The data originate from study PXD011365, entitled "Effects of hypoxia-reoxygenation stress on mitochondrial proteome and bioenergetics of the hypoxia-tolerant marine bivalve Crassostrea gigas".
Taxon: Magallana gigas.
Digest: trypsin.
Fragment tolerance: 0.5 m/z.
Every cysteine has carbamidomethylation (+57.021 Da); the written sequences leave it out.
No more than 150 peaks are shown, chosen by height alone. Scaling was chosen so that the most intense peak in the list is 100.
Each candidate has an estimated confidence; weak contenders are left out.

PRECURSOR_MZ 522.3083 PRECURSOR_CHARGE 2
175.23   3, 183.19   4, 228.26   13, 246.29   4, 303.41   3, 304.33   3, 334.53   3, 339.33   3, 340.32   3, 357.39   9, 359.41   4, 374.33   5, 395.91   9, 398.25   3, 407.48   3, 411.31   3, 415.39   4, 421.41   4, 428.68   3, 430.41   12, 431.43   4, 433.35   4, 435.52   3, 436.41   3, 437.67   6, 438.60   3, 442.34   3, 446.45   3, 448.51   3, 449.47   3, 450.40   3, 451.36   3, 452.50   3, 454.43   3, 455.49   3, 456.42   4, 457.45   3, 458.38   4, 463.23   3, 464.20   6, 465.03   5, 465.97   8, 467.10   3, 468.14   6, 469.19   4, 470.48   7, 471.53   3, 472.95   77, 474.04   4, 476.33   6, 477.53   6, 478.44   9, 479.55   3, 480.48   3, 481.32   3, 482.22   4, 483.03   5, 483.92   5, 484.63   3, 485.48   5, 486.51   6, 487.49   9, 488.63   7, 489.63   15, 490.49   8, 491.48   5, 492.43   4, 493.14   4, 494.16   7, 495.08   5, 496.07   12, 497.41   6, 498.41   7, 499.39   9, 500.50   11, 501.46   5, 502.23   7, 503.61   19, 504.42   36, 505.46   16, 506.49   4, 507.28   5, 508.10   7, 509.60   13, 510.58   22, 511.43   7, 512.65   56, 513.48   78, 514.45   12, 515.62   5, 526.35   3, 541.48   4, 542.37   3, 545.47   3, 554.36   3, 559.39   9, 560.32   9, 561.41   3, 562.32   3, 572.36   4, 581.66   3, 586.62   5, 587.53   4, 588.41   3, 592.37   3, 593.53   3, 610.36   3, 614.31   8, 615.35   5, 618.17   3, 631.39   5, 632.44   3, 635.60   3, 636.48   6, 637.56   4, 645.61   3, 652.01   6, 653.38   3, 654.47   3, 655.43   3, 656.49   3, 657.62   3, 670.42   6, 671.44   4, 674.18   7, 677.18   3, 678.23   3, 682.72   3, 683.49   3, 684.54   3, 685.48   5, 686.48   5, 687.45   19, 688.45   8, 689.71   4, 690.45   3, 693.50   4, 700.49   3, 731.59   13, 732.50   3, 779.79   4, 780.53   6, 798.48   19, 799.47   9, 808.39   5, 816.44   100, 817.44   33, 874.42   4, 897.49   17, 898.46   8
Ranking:
- VKEQEALVK (99%)
PTMs: none; Theoretical neutral mass: 1042.6023 Da; Backbone bonds with an ion: 8 of 8; Observed mass: 1042.602 Da; Order not fixed by the main ion series: none
Assignments:
b(2) 228.26
y(2) 246.29
b(3) 357.39
y(4) 430.41
y(4) isotope 431.43
y(8)++ 472.95
p-H2O++ 513.48
y(5) 559.39
b(5) 614.31
b(6) 685.48
y(6) 687.45
y(6) isotope 688.45
b(7) 798.48
y(7) 816.44
y(7) isotope 817.44
b(8) 897.49
b(8) isotope 898.46